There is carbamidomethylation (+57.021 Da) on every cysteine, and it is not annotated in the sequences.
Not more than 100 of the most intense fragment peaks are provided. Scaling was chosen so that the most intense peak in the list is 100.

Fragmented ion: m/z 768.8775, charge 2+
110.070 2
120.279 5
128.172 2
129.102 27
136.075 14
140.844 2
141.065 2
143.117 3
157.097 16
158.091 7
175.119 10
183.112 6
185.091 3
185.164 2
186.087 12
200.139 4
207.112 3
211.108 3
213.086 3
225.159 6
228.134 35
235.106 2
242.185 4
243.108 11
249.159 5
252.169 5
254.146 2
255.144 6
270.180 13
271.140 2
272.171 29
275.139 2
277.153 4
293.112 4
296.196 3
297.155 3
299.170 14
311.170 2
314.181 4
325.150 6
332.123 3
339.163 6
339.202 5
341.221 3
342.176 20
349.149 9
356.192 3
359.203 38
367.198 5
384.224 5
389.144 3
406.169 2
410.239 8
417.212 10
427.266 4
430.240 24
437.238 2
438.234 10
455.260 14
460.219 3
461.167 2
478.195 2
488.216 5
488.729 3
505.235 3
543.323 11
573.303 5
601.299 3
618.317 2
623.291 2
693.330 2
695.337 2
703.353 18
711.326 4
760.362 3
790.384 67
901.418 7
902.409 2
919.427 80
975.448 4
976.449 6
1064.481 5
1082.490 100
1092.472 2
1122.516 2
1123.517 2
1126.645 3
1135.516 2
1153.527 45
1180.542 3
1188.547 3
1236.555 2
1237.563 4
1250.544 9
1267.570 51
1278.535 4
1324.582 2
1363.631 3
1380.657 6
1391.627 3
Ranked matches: {"GVINAYESCIASPR": "99%"}
Modified residues: only the fixed ones
Elemental formula: C65H105N19O22S
Mass error: +0.1 ppm
Cleavages seen: 12 of 13
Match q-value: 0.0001
Measured neutral mass: 1535.740 Da
Order not shown by the fragments: G1-V2
Assigned peaks:
175.119 y1 +R
272.171 y2 +P
359.203 y3 +S
430.240 y4 +A
543.323 y5 +I
703.353 y6 +C
790.384 y7 +S
919.427 y8 +E
460.219 y8 2+
1082.490 y9 +Y
1153.527 y10 +A
1267.570 y11 +N
1380.657 y12 +I
157.097 b2 +GV
270.180 b3 +I
384.224 b4 +N
455.260 b5 +A
618.317 b6 +Y
158.091 y1-NH3
255.144 y2-NH3
342.176 y3-NH3
901.418 y8-H2O
902.409 y8-NH3
1064.481 y9-H2O
1135.516 y10-H2O
1250.544 y11-NH3
1363.631 y12-NH3
252.169 b3-H2O
367.198 b4-NH3
438.234 b5-NH3
601.299 b6-NH3
129.102 a2
242.185 a3
427.266 a5
760.362 prec-NH3 2+
185.091 internal-SP
186.087 internal-NA
200.139 internal-IN-CO
207.112 internal-AY-CO
228.134 internal-IN
235.106 internal-AY
293.112 internal-YE
299.170 internal-INA
349.149 internal-NAY
478.195 internal-NAYE
136.075 Imm-Y

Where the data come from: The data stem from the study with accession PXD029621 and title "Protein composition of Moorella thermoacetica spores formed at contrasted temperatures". The biological material was derived from Moorella thermoacetica ATCC 39073. Sample details: strain: ATCC 39073; material: spores; treatment: sporulation at 55 °C; medium: meat liver agar; extract: total spore protein extract. Proteolysis was carried out with trypsin. The fragmentation method was HCD, and the measurements were made on Exactive Plus.